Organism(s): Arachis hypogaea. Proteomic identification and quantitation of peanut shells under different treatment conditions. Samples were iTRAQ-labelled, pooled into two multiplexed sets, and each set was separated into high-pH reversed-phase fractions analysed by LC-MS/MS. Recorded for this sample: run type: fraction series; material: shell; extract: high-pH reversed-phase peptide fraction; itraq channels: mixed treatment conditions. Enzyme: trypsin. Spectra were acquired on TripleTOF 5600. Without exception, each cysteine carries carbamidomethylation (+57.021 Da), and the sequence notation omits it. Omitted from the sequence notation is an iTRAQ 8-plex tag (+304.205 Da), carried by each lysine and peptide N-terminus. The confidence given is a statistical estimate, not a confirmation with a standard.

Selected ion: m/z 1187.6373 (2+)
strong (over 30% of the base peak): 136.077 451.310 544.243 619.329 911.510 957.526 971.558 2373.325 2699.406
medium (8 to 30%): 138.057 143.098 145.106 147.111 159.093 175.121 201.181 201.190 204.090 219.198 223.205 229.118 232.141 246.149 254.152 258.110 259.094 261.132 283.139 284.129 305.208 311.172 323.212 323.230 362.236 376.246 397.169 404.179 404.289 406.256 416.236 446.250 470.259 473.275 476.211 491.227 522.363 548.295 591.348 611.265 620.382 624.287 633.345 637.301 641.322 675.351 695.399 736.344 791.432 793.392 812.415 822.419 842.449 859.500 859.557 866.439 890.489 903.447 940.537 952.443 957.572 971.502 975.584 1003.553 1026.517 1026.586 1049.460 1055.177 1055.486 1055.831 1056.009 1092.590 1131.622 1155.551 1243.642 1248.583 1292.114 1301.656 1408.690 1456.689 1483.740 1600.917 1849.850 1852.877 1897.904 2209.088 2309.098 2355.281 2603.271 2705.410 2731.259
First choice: GGEATAVLQIVSYGSELGYR - high
Theoretical neutral mass: 2373.2483 Da
Bonds covered: 8 of 19
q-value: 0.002
Protein: L-arabinokinase (Ahy_B06g085414, A0A444YUF6)
Organism: Arachis hypogaea
Assignments:
175.121  y1
1243.642  y11
362.236  b1
548.295  b3
619.329  b4
791.432  b6
890.489  b7
1003.553  b8
1131.622  b9
975.584  a8
136.077  immonium Y